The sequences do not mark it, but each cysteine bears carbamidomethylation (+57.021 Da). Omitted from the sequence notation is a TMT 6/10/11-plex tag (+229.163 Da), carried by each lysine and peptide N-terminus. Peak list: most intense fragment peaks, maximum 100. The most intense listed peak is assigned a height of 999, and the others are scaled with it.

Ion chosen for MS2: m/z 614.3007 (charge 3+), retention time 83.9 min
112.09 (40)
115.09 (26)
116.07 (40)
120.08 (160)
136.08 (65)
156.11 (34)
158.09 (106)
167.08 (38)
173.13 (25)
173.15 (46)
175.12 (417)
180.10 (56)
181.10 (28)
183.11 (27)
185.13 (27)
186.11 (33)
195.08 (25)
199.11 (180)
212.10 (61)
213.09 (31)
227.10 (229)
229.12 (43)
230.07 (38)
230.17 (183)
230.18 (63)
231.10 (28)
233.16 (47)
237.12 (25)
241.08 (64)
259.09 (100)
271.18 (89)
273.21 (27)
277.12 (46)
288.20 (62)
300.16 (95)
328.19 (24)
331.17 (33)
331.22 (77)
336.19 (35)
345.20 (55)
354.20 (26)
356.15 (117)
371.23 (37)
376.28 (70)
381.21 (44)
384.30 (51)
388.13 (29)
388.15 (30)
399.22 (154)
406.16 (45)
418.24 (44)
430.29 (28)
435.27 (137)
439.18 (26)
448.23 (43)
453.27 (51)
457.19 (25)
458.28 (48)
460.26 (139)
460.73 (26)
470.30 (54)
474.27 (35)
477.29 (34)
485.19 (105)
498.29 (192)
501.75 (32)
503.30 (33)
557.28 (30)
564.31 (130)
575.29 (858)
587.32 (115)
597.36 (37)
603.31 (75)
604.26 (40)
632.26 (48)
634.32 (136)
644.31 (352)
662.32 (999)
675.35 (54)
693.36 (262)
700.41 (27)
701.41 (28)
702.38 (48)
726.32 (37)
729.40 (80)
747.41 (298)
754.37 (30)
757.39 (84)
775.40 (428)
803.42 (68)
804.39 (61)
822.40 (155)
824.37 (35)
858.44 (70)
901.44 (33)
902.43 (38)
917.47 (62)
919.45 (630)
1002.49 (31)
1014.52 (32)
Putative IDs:
1) TEDSLM(ox)PEEEFLR (99%)
Modifications: oxidation on M6
Elemental formula: C76[13C]4H126N17[15N]O29S
Precursor error: +2.1 ppm
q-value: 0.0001
From protein: Splicing factor 3A subunit 1 (SF3A1, Q15459)
Organism: Homo sapiens
Measured neutral mass: 1839.880 Da
Fragment annotation: 112.09 [R-NH3 immonium] | 120.08 [F immonium] | 158.09 [y1-NH3] | 175.12 [y1] | 199.11 [int. PE-CO] | 227.10 [int. PE] | 230.17 [intact tag] | 231.10 [int. EE-CO] | 241.08 [int. EE-H2O] | 259.09 [int. EE] | 271.18 [y2-NH3] | 277.12 [int. EF] | 288.20 [y2] | 331.22 [b1] | 356.15 [int. PEE] | 388.13 [int. EEE] | 388.15 [int. EEF-H2O] | 406.16 [int. EEF] | 418.24 [y3-NH3] | 435.27 [y3] | 460.26 [b2] | 485.19 [int. PEEE] | 557.28 [b3-H2O] | 564.31 [y4] | 575.29 [b3] | 632.26 [int. PEEEF] | 634.32 [a4] | 644.31 [b4-H2O] | 662.32 [b4] | 675.35 [y5-H2O] | 693.36 [y5] | 747.41 [a5] | 757.39 [b5-H2O] | 775.40 [b5] | 804.39 [y6-H2O] | 822.40 [y6] | 858.44 [b6-CH4SO] | 901.44 [y7-H2O] | 902.43 [y7-NH3] | 919.45 [y7] | 1002.49 [y8-CH4SO]
Looks chimeric with: DIELSDDPYDCIR, 3+, precursor 613.96. Ions: 448.23 [y3] | 458.28 [b2] | 587.32 [b3] | 700.41 [b4] | 726.32 [y5]

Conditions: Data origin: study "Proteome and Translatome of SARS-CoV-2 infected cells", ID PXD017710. Species of origin: Homo sapiens. Experimental condition: run type: fraction series; material: cells; fraction: 1. Proteolysis: trypsin. Tandem mass spectra were obtained on Q Exactive HF by means of HCD fragmentation.